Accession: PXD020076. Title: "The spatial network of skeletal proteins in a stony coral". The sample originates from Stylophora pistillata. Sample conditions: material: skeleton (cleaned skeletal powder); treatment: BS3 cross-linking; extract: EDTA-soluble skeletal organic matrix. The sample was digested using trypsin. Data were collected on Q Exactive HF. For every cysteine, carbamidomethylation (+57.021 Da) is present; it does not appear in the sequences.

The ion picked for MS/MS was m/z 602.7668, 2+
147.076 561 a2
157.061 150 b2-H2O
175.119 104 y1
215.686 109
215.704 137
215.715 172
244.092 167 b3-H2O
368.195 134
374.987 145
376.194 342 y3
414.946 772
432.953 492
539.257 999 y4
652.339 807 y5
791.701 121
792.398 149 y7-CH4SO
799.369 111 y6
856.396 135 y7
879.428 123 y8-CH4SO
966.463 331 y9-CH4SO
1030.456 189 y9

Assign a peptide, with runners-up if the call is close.
SSSSGM[+15.9949]IYSNR
Certainty: high, 99%
Not ruled out: none found

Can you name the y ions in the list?
y1, y3, y4, y5, y6, y7 and y9.

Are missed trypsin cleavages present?
Missed cleavages: none.

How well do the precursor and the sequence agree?
The m/z should be 602.7668 in theory, so the error is 0.0 ppm.